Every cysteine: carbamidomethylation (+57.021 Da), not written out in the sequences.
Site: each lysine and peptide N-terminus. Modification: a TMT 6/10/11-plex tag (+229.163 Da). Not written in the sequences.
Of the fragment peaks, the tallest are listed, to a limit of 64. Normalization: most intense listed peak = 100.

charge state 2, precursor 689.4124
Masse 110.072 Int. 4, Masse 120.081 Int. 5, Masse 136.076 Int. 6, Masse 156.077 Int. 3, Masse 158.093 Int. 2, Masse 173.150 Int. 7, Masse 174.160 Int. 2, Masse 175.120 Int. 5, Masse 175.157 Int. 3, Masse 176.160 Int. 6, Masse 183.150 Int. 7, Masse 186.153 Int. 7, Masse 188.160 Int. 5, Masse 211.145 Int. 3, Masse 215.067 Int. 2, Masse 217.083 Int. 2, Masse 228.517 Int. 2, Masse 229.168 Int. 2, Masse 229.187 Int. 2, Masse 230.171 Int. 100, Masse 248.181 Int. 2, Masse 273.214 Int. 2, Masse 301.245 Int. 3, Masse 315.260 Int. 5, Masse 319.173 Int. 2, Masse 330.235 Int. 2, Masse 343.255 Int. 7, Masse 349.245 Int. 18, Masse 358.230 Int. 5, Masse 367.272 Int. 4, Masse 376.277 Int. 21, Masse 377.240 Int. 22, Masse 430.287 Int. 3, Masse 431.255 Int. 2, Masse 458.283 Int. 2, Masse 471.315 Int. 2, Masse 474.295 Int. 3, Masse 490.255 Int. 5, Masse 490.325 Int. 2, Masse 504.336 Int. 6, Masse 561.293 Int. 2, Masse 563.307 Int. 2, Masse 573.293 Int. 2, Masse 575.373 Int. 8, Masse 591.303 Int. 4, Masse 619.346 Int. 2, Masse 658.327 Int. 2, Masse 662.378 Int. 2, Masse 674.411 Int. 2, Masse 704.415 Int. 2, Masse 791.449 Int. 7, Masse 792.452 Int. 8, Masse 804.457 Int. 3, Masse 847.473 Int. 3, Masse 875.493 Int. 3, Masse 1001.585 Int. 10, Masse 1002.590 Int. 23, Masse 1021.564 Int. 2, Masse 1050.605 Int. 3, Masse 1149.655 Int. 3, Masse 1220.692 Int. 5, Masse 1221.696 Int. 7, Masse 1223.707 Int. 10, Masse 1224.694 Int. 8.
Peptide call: FPISEAQK
ID confidence: near certain, 99%
Formula: C58[13C]8H106N12[15N]2O17; Calculated monoisotopic mass: 1376.8069 Da; Cleavages seen: 7 of 7; Source protein: Ribosomal RNA-processing protein 12 (RRP12, Q12754); Organism: Saccharomyces cerevisiae; Precursor neutral mass: 1376.810 Da; Order not fixed by the main ion series: none
What each peak is: whole tag at 230.171, b1 at 377.240, y1 at 376.277, a1 at 349.245, y7 at 1001.585, y3 at 575.373, y5 at 791.449, y2 at 504.336, immonium F at 120.081, b2 at 474.295, y4 at 704.415, b4 at 674.411

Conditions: The sample was taken from Saccharomyces cerevisiae. Nuclei isolated with a kit, bead-beaten in urea buffer, reduced, alkylated, methanol/chloroform precipitated, trypsin digested, C18 desalted, TMT labelled and pooled; nano C18 LC, 2 h gradient, Q Exactive HF-X, HCD MS2. Protease used: trypsin.